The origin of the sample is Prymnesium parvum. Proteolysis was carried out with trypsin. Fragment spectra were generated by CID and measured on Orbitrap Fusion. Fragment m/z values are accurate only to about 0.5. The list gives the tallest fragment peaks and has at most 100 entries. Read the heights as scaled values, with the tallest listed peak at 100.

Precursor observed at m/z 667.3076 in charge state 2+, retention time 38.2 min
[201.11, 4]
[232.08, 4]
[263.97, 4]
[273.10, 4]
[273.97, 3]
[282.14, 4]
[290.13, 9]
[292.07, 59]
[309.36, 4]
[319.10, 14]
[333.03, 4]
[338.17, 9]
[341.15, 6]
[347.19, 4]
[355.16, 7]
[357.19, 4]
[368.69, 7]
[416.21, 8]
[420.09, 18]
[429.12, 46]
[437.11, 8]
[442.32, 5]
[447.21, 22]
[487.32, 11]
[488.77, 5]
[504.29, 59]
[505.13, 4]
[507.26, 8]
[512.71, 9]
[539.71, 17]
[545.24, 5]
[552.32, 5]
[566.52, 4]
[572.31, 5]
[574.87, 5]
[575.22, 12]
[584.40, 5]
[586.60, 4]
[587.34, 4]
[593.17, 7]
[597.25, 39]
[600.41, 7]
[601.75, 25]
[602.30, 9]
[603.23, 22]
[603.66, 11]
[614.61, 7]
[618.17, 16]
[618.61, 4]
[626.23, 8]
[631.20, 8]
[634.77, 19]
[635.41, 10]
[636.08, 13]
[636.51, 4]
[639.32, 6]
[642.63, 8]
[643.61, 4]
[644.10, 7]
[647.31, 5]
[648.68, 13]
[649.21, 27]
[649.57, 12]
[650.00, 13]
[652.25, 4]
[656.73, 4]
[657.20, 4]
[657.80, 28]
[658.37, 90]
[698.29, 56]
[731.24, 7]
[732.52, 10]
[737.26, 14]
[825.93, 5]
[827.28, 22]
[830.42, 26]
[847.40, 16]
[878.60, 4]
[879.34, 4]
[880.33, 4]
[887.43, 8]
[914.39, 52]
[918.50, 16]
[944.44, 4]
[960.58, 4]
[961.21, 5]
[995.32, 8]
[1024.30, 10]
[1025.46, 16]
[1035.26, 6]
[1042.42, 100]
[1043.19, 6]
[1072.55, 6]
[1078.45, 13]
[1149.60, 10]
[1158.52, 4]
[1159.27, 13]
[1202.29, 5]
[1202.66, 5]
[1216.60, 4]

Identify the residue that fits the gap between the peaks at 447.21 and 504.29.
The gap comes to 57.08. The residue that fits is glycine (G), residue mass 57.02.

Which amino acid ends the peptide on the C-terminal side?
R = arginine.

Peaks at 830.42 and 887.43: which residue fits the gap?
The step is 57.01; glycine (G) has residue mass 57.02 and matches it.

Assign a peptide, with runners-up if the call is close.
1. ALAC[Carbamidomethyl]ADEVGGAGSR, confident, 99%

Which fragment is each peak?
- 319.10: y3+
- 416.21: b4+
- 447.21: y5+
- 487.32: b5+
- 504.29: y6+
- 505.13: y6+ isotope
- 539.71: y11++
- 575.22: y12++
- 584.40: b6-H2O+
- 602.30: b6+
- 603.23: y7+
- 658.37: parent-H2O++
- 731.24: b7+
- 830.42: b8+
- 847.40: y9+
- 887.43: b9+
- 918.50: y10+
- 944.44: b10+
- 1072.55: b12+
- 1078.45: y11+
- 1149.60: y12+

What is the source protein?
Amidase domain-containing protein (AB1Y20_003388, A0AB34JBQ0), residues 85 to 98.

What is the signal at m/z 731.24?
m/z 731.24 is labelled b7+, which refers to the first 7 residues (ALACADE), charge 1+.